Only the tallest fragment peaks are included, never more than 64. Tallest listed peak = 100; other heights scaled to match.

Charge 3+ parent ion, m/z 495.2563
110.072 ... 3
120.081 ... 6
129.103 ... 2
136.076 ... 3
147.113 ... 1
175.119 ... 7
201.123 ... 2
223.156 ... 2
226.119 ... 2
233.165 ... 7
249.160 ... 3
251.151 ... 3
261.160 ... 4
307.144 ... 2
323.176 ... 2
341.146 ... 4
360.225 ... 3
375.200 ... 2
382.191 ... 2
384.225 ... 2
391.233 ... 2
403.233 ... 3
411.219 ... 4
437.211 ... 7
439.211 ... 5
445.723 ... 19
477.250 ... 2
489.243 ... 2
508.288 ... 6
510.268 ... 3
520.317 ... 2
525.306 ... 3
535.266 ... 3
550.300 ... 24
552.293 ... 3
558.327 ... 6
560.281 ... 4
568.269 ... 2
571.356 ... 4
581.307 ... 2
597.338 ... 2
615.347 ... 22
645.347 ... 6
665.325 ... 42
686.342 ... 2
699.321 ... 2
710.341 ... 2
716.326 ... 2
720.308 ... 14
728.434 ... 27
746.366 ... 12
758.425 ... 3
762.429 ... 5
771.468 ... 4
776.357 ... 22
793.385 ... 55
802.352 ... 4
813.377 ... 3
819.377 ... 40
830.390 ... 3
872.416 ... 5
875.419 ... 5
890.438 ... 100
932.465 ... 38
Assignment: IGMLHIVC[Carbamidomethyl]ANAER (99%)
Modifications: carbamidomethylation on C8
Formula: C62H106N20O18S2
Mass error: +2.4 ppm
Matched intensity: 22%
Bonds covered: 8 of 12
Stretches of unproven order: I1-L4, A11-E12
What each peak is: 110.072 -> imm H, 175.119 -> y1, 375.200 -> y3, 382.191 -> internal MLH, 439.211 -> internal GMLH, 489.243 -> y4, 535.266 -> y9^2, 552.293 -> b5, 560.281 -> y5, 720.308 -> y6, 802.352 -> y7-17, 819.377 -> y7, 932.465 -> y8

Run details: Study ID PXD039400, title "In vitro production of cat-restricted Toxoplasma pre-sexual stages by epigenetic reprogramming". The study covers Homo sapiens and Toxoplasma gondii RH. Recorded for this sample: strain: RH AP2XII-1 mAID / AP2XI-2 mAID; material: infected human foreskin fibroblast cells; genotype: AP2XII-1 and AP2XI-2 conditional double knockdown (auxin-inducible degron); treatment: indole-3-acetic acid (AP2 depletion); time: 48 h; medium: DMEM with 10% fetal bovine serum. Digested with trypsin. The measurements were made on Q Exactive HF.